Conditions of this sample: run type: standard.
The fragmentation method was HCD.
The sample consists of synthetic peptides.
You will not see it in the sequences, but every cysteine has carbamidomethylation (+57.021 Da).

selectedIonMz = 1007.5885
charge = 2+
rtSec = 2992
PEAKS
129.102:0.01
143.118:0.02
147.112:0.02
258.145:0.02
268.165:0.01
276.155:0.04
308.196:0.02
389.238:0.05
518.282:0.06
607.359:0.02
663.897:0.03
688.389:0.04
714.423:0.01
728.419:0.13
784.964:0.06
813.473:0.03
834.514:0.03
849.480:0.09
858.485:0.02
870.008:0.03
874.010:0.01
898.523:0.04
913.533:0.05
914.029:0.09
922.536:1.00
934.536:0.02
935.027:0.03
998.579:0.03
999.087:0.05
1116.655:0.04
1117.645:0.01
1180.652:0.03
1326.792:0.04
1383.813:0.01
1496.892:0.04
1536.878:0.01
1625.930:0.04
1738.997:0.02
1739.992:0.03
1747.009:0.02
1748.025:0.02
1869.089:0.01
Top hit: GIPPLSLRPANPLGIEIEK - 0.99
Chemical formula: C92H156N24O26
Calculated monoisotopic mass: 2013.1623 Da
Precursor error: +0.1 ppm
Matched intensity: 85%
Precursor neutral mass: 2013.162 Da
What each peak is:
* 922.536 = y17²⁺
* 914.029 = y17-NH3²⁺
* 518.282 = y4
* 913.533 = y17-H2O²⁺
* 389.238 = y3
* 999.087 = p-NH3²⁺
* 898.523 = y8
* 1116.655 = b11
* 276.155 = y2
* 1496.892 = b15
* 688.389 = y6
* 1625.930 = b16
* 1326.792 = b13
* 813.473 = b16²⁺
* 870.008 = b17²⁺
* 1739.992 = b17 isotope
* 998.579 = p-H2O²⁺
* 663.897 = b13²⁺
* 834.514 = b8
* 1180.652 = y11
* 1748.025 = y16 isotope
* 258.145 = y2-H2O
* 308.196 = IPP internal
* 143.118 = a2
* 1738.997 = b17
* 147.112 = y1
* 607.359 = b12²⁺
* 1747.009 = y16
* 934.536 = b18²⁺
* 1536.878 = y14
* 874.010 = y16²⁺
* 129.102 = y1-H2O
* 1383.813 = b14
* 268.165 = b3